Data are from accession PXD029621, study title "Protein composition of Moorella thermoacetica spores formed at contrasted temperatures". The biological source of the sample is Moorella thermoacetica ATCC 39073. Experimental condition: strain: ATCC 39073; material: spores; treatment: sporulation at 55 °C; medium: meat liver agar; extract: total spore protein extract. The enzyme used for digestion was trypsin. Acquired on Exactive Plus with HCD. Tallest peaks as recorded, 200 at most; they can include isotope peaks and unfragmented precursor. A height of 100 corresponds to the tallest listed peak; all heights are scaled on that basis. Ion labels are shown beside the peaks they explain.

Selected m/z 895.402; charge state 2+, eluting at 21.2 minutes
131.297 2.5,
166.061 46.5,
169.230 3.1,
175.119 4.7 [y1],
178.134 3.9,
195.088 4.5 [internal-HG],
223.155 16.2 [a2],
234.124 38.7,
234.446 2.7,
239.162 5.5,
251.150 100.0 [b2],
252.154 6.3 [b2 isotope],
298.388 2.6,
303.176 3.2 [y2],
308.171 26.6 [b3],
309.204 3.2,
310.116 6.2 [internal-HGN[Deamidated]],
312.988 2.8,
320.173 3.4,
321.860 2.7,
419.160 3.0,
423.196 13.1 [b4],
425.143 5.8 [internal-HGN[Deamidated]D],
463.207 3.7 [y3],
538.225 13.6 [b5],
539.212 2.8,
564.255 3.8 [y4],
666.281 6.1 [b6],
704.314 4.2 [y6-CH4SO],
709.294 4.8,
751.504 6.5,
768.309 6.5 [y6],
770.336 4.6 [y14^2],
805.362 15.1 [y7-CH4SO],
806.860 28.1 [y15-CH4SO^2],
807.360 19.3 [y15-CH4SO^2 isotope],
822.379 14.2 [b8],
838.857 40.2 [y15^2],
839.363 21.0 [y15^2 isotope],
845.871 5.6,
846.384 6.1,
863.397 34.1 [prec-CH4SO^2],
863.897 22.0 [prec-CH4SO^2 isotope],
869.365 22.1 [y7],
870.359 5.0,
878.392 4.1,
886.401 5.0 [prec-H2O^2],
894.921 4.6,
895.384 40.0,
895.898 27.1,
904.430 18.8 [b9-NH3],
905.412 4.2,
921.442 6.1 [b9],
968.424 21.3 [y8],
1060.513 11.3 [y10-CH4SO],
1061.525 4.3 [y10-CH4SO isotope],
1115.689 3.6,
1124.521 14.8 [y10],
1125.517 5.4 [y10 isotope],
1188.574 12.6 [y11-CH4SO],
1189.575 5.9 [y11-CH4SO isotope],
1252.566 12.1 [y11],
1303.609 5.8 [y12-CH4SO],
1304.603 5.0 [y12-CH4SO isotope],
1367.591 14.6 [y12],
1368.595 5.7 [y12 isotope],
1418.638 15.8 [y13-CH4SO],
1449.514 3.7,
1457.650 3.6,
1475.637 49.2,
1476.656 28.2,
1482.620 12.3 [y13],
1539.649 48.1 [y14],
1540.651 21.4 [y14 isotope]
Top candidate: IHGN[Deamidated]DQGVVTGM[Oxidation]TC[Carbamidomethyl]QR [0.99]
PTMs: deamidation on N4, oxidation on M12 and carbamidomethylation on C14
Bonds covered: 13 of 15
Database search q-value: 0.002
Observed mass: 1788.789 Da
Residues whose order the peaks leave open: G7-V8, G11-M12